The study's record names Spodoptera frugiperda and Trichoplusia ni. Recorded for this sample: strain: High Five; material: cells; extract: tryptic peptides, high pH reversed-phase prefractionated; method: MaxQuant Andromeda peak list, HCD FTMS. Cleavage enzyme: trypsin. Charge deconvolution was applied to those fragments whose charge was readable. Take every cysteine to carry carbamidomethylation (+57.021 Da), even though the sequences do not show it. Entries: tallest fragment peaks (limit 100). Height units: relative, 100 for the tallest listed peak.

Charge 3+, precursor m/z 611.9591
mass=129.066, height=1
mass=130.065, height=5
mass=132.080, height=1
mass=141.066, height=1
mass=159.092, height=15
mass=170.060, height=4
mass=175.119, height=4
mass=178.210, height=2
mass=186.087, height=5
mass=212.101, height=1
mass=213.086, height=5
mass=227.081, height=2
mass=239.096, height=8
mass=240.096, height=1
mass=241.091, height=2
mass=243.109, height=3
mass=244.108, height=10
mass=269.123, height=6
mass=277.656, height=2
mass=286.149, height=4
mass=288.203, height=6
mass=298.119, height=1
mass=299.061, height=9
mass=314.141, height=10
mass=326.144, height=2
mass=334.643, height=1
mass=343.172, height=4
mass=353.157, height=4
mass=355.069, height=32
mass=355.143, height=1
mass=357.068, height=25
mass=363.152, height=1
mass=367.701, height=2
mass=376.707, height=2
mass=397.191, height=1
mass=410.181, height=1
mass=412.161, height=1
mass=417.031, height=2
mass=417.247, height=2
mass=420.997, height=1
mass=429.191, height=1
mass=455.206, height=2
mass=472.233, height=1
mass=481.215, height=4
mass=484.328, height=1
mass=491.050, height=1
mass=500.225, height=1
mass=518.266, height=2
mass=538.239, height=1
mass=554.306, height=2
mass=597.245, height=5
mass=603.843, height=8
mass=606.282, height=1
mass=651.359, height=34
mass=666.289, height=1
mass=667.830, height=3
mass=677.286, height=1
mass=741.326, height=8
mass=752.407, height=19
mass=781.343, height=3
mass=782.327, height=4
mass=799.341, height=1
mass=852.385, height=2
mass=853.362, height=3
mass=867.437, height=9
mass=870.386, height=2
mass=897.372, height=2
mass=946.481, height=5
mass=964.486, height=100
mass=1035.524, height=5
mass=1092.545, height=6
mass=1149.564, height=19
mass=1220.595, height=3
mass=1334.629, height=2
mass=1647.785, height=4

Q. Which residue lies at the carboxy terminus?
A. Arginine, written R.

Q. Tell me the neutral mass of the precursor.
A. 1832.855 Da, from (m/z − 1.00728) × 3.

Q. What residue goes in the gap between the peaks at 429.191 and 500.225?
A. With a residue mass of 71.037, alanine (A) matches the gap of 71.034.

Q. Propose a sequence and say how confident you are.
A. WGAGGAGGAGGAPDTPHEIR
Estimated confidence: 99%

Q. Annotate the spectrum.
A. y1 175.119, y2 288.203, y3 417.247, y4 554.306, y4^2 277.656, y5 651.359, y6 752.407, y6^2 376.707, y7 867.437, y8 964.486, y9 1035.524, y9^2 518.266, y10 1092.545, y11 1149.564, y12 1220.595, y14^2 667.830, y19 1647.785, b2 244.108, b5 429.191, b6 500.225, b12 870.386, y6-H2O^2 367.701, y8-H2O 946.481, b11-H2O 781.343, b12-H2O 852.385, a6 472.233, precursor-NH3^3 606.282, internal-GA 129.066, internal-GAG 186.087, internal-PD 213.086, internal-GAGG 243.109, internal-PDTPHE 677.286, imm W 159.092

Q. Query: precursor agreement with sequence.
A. Referenced to the computed m/z of 611.9591, the error is 0.0 ppm.

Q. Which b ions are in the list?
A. b2, b5, b6 and b12.

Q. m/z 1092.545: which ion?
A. Peak at m/z 1092.545, assigned y10: the last 10 residues (GAPDTPHEIR), charge 1+.

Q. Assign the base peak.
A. Peak m/z 964.486 -> y8: the last 8 residues (PDTPHEIR), charge 1+.